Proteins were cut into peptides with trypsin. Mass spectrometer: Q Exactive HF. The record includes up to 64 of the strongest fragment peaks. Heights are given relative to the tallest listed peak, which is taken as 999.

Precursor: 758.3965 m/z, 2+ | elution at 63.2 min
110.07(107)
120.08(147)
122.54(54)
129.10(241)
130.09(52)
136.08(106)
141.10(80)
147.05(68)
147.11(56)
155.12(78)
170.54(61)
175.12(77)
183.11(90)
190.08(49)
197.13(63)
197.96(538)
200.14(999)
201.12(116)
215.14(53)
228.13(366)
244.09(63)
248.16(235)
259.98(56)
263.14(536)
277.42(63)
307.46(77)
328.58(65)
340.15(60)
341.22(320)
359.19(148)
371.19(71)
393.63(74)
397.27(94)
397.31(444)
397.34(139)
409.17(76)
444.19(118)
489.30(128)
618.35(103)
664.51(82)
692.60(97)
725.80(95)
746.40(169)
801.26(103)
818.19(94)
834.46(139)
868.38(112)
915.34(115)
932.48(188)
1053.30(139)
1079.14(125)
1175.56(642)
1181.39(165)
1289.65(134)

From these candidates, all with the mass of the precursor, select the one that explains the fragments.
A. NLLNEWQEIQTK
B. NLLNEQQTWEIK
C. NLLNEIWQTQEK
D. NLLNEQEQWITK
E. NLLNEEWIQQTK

NLLNEWQEIQTK, candidate A. Series b and y, matched ions: 9 for A, 5 for B, 5 for C, 6 for D and 6 for E.

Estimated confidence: 90%
Interpreted peaks:
ion	m/z
y1-H2O	129.10
y1-NH3	130.09
y1	147.11
a2	200.14
b2	228.13
y2	248.16
b3	341.22
y3-NH3	359.19
int(QEI)	371.19
int(EWQ)	444.19
y4	489.30
y5	618.35
y6	746.40
y7	932.48
y9	1175.56